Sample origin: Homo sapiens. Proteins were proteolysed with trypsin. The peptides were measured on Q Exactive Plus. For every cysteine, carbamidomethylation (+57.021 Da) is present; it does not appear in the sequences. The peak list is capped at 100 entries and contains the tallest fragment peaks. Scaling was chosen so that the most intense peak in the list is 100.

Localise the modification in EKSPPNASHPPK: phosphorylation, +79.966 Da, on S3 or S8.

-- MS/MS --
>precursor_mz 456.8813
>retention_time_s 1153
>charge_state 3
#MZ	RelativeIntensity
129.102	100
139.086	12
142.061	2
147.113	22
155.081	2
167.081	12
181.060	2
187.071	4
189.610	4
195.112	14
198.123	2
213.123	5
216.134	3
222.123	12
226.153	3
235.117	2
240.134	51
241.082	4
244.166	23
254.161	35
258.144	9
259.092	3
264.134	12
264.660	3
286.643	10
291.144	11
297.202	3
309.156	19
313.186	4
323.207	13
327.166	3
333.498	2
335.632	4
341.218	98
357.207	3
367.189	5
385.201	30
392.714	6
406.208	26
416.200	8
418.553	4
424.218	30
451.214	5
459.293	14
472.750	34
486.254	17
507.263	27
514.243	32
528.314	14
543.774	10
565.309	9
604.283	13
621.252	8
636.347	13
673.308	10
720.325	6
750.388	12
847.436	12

Site: S3. Peptide: EKS(ph)PPNASHPPK. Supporting ion data: y9++ at 472.750, y6 at 636.347 and y8 at 847.436. Fit: S3, not S8.

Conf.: 0.99
Peak annotations: y1-H2O = 129.102; y1 = 147.113; internal PP = 195.112; y2-H2O = 226.153; internal HP = 235.117; b2-H2O = 240.134; y2 = 244.166; b2 = 258.144; internal PPN = 309.156; y3-H2O = 323.207; b3-H3PO4 = 327.166; y3 = 341.218; y9++ = 472.750; y10-H3PO4++ = 507.263; y5 = 565.309; internal PPNASH = 604.283; y6 = 636.347; y7 = 750.388; y8 = 847.436